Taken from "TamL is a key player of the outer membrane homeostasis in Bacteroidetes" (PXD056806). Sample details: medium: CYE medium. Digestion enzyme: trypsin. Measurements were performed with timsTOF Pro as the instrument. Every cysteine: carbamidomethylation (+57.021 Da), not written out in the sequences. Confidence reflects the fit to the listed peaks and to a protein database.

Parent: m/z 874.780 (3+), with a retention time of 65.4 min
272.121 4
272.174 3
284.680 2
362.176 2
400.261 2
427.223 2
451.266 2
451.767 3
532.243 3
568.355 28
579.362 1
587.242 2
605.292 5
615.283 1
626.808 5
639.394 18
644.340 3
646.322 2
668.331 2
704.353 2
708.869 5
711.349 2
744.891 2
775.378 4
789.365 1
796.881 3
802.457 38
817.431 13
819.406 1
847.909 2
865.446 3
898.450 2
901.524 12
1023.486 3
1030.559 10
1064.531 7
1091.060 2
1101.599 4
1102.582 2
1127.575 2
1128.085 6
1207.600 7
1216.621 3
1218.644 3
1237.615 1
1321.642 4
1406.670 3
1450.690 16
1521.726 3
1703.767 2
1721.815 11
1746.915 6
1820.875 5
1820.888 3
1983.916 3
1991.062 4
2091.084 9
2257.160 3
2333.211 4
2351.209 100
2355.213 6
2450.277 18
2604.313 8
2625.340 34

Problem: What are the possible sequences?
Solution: {"GDVPYTDKFLAQADAEVYAPAKPR": "almost certain"}

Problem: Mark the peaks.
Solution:
ion	m/z
y21	2351.209
y7	802.457
y5	568.355
y22	2450.277
y6	639.394
y22+++	817.431
y8	901.524
b16	1721.815
y9	1030.559
y19	2091.084
b11	1207.600
y16	1746.915
b17	1820.875
int PYTDK	605.292
y10	1101.599
b3	272.121
y21-H2O	2333.211
b18	1983.916
b9	1023.486
y12++	644.340
b13	1406.670
y16-NH3++	865.446
b15++	796.881
b5	532.243
y2	272.174
y11	1216.621
b14	1521.726
y3	400.261
y8++	451.266
b16-H2O	1703.767
b12++	668.331
y5++	284.680
y20++	1127.575
b6-H2O	615.283